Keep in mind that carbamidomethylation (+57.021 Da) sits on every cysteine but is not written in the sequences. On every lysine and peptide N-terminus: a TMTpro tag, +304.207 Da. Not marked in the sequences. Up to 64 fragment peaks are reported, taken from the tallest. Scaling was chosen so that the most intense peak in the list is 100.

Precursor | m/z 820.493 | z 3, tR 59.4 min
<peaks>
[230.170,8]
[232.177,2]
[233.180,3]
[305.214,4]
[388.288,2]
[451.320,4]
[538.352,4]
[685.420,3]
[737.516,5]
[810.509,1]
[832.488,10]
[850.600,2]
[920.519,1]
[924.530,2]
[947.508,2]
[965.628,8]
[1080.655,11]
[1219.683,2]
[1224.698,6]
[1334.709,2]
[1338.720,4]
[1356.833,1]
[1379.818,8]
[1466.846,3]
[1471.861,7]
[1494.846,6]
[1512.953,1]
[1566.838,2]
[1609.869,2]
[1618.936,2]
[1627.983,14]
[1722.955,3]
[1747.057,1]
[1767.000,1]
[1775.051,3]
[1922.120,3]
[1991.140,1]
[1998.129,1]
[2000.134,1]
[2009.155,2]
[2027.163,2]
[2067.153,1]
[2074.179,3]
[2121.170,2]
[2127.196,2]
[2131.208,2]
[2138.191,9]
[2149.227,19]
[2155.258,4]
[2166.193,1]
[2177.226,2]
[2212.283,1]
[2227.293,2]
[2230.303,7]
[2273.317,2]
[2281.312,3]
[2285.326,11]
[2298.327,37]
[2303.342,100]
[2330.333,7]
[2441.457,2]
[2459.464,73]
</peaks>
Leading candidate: KLDDKDFFSK (confident, 99%)
Modified residues: only the fixed ones | Theoretical neutral mass: 2458.4578 Da | Intensity explained: 38% | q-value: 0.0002 | Taxon: Rattus norvegicus
Ions assigned: 451.320 is y1, 538.352 is y2, 685.420 is y3, 832.488 is y4, 947.508 is y5, 1379.818 is y6, 1494.846 is y7, 1609.869 is y8, 1722.955 is y9, 737.516 is b1, 850.600 is b2, 965.628 is b3, 1080.655 is b4, 1512.953 is b5, 1627.983 is b6, 1775.051 is b7, 1922.120 is b8, 2009.155 is b9, 1991.140 is b9-H2O, 1747.057 is a7, 2459.464 is prec, 305.214 is intact tag

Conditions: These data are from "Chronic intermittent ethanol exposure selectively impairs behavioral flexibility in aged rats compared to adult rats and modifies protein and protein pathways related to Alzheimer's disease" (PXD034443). In terms of species, the sample is from Rattus norvegicus. Sample conditions: material: hippocampus; time: young adult (8 weeks old at start); tmt mix: ethanol gavage and water gavage rats; fraction: 14. Protease: trypsin. These spectra were measured on Q Exactive HF.